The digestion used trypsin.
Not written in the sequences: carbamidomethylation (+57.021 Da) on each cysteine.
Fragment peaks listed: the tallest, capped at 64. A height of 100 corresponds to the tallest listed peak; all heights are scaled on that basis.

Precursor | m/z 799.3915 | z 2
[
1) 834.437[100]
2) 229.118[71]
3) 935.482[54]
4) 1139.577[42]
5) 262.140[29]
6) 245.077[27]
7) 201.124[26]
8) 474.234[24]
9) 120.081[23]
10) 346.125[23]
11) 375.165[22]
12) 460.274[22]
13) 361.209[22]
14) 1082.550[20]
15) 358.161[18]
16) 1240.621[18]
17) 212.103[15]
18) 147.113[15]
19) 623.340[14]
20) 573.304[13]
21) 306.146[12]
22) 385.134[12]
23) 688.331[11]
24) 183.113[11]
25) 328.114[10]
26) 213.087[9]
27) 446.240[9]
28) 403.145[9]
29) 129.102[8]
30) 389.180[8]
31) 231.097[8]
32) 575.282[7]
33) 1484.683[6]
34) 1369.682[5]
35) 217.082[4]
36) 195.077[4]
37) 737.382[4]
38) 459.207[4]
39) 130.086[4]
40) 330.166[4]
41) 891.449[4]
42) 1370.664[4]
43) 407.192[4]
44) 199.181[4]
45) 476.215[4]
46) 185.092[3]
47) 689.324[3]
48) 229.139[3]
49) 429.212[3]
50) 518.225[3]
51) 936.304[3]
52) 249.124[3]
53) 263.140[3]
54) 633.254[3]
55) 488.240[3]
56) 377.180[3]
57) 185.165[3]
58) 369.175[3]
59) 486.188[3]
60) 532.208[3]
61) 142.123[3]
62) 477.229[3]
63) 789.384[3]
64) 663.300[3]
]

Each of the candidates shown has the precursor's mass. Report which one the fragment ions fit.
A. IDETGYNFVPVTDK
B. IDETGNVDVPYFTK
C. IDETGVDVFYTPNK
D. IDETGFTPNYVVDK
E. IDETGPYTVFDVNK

Option D.

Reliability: 99%
Fragment assignments:
- 120.08: immonium F
- 129.10: y1-H2O
- 130.09: y1-NH3
- 147.11: y1
- 201.12: a2
- 212.10: internal-PN
- 213.09: internal-ET-H2O
- 217.08: internal-DE-CO
- 229.12: b2
- 231.10: internal-ET
- 245.08: internal-DE
- 249.12: internal-FT
- 262.14: y2
- 263.14: internal-YV
- 306.15: internal-TGF
- 328.11: internal-DET-H2O
- 330.17: a3
- 346.13: internal-DET
- 358.16: b3
- 361.21: y3
- 375.17: internal-PNY
- 377.18: internal-NYV
- 403.15: internal-DETG
- 407.19: internal-TGFT
- 459.21: b4
- 460.27: y4
- 474.23: internal-PNYV
- 476.22: internal-TPNY
- 573.30: internal-PNYVV
- 623.34: y5
- 663.30: b6
- 688.33: internal-PNYVVD
- 737.38: y6
- 834.44: y7
- 935.48: y8
- 1082.55: y9
- 1139.58: y10
- 1240.62: y11
- 1484.68: y13